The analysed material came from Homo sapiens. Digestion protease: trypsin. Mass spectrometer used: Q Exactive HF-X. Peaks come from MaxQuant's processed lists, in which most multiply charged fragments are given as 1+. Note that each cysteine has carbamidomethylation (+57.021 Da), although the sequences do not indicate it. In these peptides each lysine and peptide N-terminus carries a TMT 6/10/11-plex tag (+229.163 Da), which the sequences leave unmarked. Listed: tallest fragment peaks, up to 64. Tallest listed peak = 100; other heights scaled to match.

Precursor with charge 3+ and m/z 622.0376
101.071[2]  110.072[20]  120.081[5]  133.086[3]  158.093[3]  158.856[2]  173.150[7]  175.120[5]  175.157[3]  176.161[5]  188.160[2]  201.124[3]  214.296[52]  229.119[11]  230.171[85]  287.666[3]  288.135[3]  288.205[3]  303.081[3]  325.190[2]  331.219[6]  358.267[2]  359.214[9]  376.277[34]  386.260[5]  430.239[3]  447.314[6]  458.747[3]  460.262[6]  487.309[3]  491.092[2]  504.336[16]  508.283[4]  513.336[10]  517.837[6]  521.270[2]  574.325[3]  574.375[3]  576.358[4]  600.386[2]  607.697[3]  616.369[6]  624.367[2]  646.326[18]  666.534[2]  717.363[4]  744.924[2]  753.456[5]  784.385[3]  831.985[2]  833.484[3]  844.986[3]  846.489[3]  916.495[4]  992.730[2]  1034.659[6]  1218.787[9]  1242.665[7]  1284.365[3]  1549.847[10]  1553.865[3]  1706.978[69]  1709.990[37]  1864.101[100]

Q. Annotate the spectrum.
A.
mz,ion
376.277,y1+
447.314,y2+
576.358,y3+
1034.659,y5+
517.837,y5++
574.375,y6++
1218.787,y7+
753.456,y10++
359.214,b1+
460.262,b2+
646.326,b4+
717.363,b5+
744.924,b10++
358.267,y1-H2O+
331.219,a1+
616.369,p-NH3+++
1864.101,p+
230.171,tag ion

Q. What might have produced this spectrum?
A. ETADAITKEAK
Confidence: 99%